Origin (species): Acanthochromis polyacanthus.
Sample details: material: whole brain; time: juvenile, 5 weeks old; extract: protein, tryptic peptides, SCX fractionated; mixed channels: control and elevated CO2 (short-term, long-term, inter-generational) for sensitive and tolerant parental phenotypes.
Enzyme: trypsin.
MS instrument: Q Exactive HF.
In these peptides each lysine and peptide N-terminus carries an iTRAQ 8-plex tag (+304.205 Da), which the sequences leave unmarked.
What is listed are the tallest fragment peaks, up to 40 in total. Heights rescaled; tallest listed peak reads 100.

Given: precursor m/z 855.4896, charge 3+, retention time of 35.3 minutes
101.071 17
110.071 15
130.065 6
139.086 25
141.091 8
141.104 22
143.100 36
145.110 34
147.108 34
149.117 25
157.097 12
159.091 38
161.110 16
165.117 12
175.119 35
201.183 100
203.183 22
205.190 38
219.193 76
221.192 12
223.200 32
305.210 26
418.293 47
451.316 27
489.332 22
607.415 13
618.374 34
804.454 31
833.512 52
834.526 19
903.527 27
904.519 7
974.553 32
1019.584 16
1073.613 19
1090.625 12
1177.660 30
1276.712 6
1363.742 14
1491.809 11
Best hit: LAEWVAVQSVSAWPEKR 99%
Modifications: only the fixed ones
Molecular formula: C104[13C]14H186N30[15N]2O31
Monoisotopic mass: 2563.4372 Da
Mass error: +3.8 ppm
Backbone bonds with an ion: 15 of 16
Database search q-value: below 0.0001
Source protein: Cytosolic non-specific dipeptidase (A0A3Q1FCL3)
Organism: Acanthochromis polyacanthus
Labelled peaks: 101.071 -> imm(Q), 159.091 -> imm(W), 175.119 -> y1, 305.210 -> whole tag, 418.293 -> b1, 489.332 -> b2, 607.415 -> y2, 618.374 -> b3, 804.454 -> b4, 833.512 -> y4, 903.527 -> b5, 974.553 -> b6, 1019.584 -> y5, 1073.613 -> b7, 1090.625 -> y6, 1177.660 -> y7, 1276.712 -> y8, 1363.742 -> y9, 1491.809 -> y10